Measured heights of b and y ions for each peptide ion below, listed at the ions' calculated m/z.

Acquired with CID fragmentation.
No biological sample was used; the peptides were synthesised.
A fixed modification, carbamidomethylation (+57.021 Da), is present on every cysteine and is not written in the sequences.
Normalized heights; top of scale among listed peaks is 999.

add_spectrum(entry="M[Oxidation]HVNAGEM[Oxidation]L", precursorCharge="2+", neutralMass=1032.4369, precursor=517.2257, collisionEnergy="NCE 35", msms=[(279.14,150,"y2"),(285.10,20,"b2"),(378.16,20,"b7++"),(384.17,40,"b3"),(408.18,20,"y3"),(443.71,60,"y8++"),(451.68,999,"b8++"),(465.20,60,"y4"),(498.21,100,"b4"),(536.24,60,"y5"),(569.25,120,"b5"),(626.27,40,"b6"),(650.28,30,"y6"),(755.31,260,"b7"),(902.35,110,"b8")])

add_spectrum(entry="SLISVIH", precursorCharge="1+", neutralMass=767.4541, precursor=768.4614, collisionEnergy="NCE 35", msms=[(269.16,905,"y2"),(314.21,156,"b3"),(368.23,250,"y3"),(401.24,156,"b4"),(455.26,500,"y4"),(500.31,999,"b5"),(568.35,406,"y5"),(613.39,780,"b6")])

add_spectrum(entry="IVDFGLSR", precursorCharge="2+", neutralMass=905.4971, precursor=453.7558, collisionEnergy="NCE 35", msms=[(213.16,230,"b2"),(262.15,30,"y2"),(328.19,90,"b3"),(375.24,20,"y3"),(432.26,120,"y4"),(475.26,40,"b4"),(532.28,10,"b5"),(579.32,110,"y5"),(645.36,20,"b6"),(694.35,999,"y6"),(793.42,50,"y7")])